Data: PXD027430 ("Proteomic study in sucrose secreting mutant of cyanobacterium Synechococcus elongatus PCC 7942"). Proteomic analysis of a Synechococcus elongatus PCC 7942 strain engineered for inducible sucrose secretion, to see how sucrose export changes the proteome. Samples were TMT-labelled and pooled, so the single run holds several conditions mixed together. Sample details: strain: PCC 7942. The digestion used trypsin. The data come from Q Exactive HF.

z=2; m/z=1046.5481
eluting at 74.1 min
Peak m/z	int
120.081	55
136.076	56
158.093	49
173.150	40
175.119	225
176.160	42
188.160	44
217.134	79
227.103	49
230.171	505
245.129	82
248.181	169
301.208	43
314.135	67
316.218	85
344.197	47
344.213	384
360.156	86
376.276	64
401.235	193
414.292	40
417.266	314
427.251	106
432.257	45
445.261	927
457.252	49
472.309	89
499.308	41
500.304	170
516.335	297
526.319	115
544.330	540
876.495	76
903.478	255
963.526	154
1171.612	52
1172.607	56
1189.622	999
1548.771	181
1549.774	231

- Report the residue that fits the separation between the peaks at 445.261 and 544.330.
  The observed gap, 99.069, agrees with the residue mass of valine (V), 99.068.

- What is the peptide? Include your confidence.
  (tmt)-NTVPFDPESPFVTSGIR
Certainty: very strong, 99%

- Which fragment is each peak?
  1189.622 -> y11+, 445.261 -> b2+, 544.330 -> b3+, 230.171 -> cleaved tag, 344.213 -> b1+, 417.266 -> a2+, 516.335 -> a3+, 903.478 -> b6+, 1549.774 -> y14+ iso1, 175.119 -> y1+, 1548.771 -> y14+, 963.526 -> y9+, 526.319 -> b3-H2O+, 427.251 -> b2-H2O+, 360.156 -> PFD internal, 316.218 -> a1+, 245.129 -> PF internal, 217.134 -> PF-CO internal, 876.495 -> y8+, 314.135 -> PES internal, 1172.607 -> y11-H2O+ iso1, 120.081 -> imm(F), 1171.612 -> y11-H2O+, 158.093 -> y1-NH3+, 227.103 -> PE internal, 344.197 -> VPF internal, 432.257 -> y4+

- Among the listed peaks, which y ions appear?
  y1, y4, y8, y9, y11 and y14.

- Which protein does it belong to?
  Serine hydroxymethyltransferase (glyA, Q31RK5), residues 347 to 363.